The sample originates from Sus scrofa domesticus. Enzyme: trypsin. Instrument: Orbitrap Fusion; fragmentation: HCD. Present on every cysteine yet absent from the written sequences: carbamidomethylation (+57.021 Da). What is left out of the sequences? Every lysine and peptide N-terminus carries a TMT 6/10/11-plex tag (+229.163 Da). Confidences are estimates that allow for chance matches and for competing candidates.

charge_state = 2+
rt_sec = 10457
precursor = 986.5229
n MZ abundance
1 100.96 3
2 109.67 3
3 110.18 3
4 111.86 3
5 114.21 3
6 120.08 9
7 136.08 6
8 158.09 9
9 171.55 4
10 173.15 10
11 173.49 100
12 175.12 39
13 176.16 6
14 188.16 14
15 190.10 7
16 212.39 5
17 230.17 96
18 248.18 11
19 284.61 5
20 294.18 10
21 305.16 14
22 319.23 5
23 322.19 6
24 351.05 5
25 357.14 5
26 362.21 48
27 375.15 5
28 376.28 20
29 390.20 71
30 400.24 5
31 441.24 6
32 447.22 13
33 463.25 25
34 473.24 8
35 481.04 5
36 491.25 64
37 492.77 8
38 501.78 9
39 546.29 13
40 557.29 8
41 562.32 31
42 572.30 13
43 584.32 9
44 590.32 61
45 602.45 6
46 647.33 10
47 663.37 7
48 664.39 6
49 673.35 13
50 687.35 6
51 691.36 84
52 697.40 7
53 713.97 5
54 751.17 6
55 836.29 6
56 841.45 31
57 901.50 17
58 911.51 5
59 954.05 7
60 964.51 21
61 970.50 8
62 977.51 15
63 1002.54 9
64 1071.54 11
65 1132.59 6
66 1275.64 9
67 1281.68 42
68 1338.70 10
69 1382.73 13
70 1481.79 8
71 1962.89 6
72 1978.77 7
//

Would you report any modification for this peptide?
None to report.

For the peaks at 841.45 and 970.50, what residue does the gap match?
The gap comes to 129.05. The residue that fits is glutamate (E), residue mass 129.04.

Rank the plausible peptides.
CTVTPLTEGSLYVFR (99%)

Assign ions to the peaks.
- y1, 175.12
- y2, 322.19
- y4, 584.32
- y5, 697.40
- y7, 841.45
- y8, 970.50
- y9, 1071.54
- y11, 1281.68
- y12, 1382.73
- y13, 1481.79
- b1, 390.20
- b2, 491.25
- b3, 590.32
- b4, 691.36
- b6, 901.50
- b7, 1002.54
- b10, 1275.64
- y1-NH3, 158.09
- y2-NH3, 305.16
- b2-H2O, 473.24
- b3-H2O, 572.30
- b4-H2O, 673.35
- a1, 362.21
- a2, 463.25
- a3, 562.32
- a4, 663.37
- p-H2O 2+, 977.51
- PLTE internal, 441.24
- F immonium, 120.08
- Y immonium, 136.08
- intact tag, 230.17

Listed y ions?
y1, y2, y4, y5, y7, y8, y9, y11, y12 and y13.